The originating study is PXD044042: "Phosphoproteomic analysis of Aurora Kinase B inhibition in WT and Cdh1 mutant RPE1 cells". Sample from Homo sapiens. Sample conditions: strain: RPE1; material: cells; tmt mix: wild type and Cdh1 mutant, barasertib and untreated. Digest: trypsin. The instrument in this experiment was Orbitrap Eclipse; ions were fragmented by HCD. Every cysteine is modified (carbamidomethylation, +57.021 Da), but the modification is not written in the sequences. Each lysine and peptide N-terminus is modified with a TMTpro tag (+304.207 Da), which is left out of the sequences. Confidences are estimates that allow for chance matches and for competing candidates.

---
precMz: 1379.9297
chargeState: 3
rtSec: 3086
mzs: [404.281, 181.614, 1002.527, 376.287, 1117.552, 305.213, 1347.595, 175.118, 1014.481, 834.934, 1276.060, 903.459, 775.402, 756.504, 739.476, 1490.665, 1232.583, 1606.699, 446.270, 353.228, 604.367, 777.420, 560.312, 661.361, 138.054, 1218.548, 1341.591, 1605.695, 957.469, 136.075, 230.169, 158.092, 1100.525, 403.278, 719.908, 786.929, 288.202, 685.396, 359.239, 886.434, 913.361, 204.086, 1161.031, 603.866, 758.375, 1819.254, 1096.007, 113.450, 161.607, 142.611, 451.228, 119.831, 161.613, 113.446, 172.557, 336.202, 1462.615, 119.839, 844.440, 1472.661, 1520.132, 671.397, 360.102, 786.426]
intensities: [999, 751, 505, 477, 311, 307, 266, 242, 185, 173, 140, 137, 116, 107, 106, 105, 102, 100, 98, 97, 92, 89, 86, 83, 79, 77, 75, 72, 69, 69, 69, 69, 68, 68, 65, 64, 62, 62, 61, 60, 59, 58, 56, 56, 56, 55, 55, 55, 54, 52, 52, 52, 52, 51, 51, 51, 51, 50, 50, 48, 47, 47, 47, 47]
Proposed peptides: {"VPVRPPQQYS(ph)DDEDDYEDDEEDDVQNTNSALR": "very strong, 99%"}
Modifications: phosphorylation on S10
Chemical formula: C162[13C]7H255N44[15N]2O73P
Protein: Ubiquitin carboxyl-terminal hydrolase BAP1 (BAP1, Q92560)
Position in protein: 386-417
Peaks accounted for: 136.075 is imm(Y); 158.092 is y1-17; 175.118 is y1; 288.202 is y2; 305.213 is intact tag; 353.228 is internal PVR; 359.239 is y3; 360.102 is internal DDE; 376.287 is a1; 404.281 is b1; 446.270 is y4; 451.228 is internal PPQQ; 560.312 is y5; 603.866 is b8^2; 661.361 is y6; 685.396 is b9^2; 719.908 is b10-98^2; 739.476 is b4-17; 756.504 is b4; 758.375 is y7-17; 775.402 is y7; 777.420 is b11-98^2; 834.934 is b12-98^2; 886.434 is y8-17; 903.459 is y8; 1002.527 is y9; 1014.481 is b15-98^2; 1096.007 is b16-98^2; 1100.525 is y10-17; 1117.552 is y10; 1232.583 is y11; 1472.661 is y13-18; 1490.665 is y13; 1605.695 is y14; 1606.699 is y14 M+1